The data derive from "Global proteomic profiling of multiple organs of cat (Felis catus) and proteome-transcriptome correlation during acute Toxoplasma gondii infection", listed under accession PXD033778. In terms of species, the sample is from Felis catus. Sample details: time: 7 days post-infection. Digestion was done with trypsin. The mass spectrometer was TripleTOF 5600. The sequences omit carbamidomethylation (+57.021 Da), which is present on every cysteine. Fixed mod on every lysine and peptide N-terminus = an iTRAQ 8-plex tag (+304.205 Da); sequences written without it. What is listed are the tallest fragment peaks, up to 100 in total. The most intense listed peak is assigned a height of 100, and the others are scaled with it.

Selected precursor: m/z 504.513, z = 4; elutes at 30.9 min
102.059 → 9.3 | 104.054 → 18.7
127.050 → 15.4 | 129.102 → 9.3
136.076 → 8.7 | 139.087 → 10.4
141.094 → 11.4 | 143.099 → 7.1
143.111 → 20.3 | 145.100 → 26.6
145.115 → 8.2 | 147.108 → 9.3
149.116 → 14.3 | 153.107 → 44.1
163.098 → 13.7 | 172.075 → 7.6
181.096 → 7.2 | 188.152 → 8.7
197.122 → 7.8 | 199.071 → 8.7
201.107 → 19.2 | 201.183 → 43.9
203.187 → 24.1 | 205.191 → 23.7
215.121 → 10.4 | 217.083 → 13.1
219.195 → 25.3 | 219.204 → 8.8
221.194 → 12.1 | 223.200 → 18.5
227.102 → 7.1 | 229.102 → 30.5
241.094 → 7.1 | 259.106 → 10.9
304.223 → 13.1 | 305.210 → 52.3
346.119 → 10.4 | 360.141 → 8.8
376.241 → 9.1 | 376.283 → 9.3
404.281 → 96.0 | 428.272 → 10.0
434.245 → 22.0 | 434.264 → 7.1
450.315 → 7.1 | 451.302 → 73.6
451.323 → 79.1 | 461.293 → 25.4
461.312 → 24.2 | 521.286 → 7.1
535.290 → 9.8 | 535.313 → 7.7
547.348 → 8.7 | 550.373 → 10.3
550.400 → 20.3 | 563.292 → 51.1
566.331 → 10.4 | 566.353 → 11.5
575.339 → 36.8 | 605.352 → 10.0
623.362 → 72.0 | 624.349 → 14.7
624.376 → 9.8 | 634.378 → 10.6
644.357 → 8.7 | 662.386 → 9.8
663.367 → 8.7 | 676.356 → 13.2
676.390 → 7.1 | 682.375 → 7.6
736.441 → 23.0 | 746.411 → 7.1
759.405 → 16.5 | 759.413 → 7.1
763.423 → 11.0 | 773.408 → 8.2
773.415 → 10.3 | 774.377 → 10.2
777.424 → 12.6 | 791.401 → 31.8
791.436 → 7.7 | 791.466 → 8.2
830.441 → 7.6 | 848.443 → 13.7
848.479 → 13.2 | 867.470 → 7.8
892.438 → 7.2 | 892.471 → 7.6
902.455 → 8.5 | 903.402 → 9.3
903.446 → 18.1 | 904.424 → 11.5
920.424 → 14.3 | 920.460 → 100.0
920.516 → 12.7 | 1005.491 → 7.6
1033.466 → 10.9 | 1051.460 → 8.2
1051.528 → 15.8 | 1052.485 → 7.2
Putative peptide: VGNSEEMPMIGDK, probability 99%
Modifications: only the fixed ones | Elemental formula: C71[13C]14H143N21[15N]2O28S2 | Theoretical neutral mass: 2014.0325 Da | Cleavages seen: 9 of 12 | Precursor neutral mass: 2014.023 Da | Stretches of unproven order: G2-N3, M7-P8
Labelled peaks:
mz,ion
104.054,immonium M
305.210,intact tag
360.141,MPM internal
376.283,a(1)
404.281,b(1)
434.245,y(5)^2
451.323,y(1)
547.348,a(3)
566.353,y(2)
575.339,b(3)
605.352,y(3)-H2O
623.362,y(3)
634.378,a(4)
644.357,b(4)-H2O
662.386,b(4)
736.441,y(4)
773.408,b(5)-H2O
902.455,b(6)-H2O
903.446,b(6)-NH3
920.460,b(6)